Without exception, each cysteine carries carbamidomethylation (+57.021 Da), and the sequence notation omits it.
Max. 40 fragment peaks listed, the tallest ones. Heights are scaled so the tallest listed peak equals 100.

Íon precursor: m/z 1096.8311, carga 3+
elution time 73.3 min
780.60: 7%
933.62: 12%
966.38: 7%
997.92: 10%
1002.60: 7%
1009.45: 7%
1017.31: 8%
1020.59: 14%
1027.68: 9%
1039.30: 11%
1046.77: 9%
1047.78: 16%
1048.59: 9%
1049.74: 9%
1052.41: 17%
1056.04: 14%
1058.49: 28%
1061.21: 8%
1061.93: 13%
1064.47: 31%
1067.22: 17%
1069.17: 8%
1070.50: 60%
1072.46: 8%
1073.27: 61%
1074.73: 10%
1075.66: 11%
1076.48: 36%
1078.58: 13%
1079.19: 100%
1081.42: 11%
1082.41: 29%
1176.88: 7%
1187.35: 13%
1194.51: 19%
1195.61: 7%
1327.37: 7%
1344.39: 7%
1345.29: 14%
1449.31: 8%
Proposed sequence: not identified

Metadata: Species of origin: Homo sapiens. Experimental condition: strain: HEK293T; material: stress granule cores (cells); genotype: Halo-FLAG-G3BP1 expression; treatment: sodium arsenite stress then recovery, VL1 UV crosslinking; dose: 300 µM arsenite, 30 min; extract: anti-FLAG immunoprecipitation of G3BP1-proximal proteins. Digestion enzyme: trypsin. The instrument was LTQ Orbitrap, and the fragmentation method was CID. The fragment scans are low resolution (about ±0.5 m/z).